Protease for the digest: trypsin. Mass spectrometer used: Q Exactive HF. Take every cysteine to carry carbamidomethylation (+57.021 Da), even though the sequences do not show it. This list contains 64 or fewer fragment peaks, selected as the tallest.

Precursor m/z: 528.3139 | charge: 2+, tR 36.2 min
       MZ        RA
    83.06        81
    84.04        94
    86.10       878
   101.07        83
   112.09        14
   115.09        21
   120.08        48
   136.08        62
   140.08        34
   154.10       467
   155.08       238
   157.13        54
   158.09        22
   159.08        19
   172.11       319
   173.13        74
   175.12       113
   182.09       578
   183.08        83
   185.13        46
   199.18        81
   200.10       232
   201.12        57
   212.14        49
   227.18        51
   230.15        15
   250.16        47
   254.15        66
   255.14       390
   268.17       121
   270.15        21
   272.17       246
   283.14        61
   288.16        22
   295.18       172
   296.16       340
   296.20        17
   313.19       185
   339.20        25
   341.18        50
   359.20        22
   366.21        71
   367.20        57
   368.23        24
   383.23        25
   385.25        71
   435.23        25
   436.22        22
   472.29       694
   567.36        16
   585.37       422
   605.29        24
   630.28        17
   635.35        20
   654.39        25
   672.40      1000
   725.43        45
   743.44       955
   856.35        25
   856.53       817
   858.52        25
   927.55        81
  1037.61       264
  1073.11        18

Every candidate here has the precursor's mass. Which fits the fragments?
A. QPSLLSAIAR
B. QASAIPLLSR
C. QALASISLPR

C, i.e. QALASISLPR.

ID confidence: 0.99
Ions assigned:
- y6, 672.40
- y7, 743.44
- imm(L/I), 86.10
- y8, 856.53
- y4, 472.29
- b2-H2O, 182.09
- y5, 585.37
- y2-NH3, 255.14
- b3-NH3, 296.16
- a2, 172.11
- y2, 272.17
- b2, 200.10
- b3, 313.19
- b3-H2O, 295.18
- y1, 175.12
- imm(Q-NH3), 84.04
- a1, 101.07
- b2-NH3, 183.08
- internal-SI-CO, 173.13
- y3, 385.25
- b4-H2O, 366.21
- internal-SI, 201.12
- b4-NH3, 367.20
- internal-AL-CO, 157.13
- internal-AL, 185.13
- y7-H2O, 725.43
- y6-H2O, 654.39
- y3-NH3, 368.23
- internal-SIS, 288.16
- y1-NH3, 158.09
- internal-ASIS, 359.20
- internal-SIS-H2O, 270.15
- internal-AS, 159.08
- y5-H2O, 567.36
- imm(R-NH3), 112.09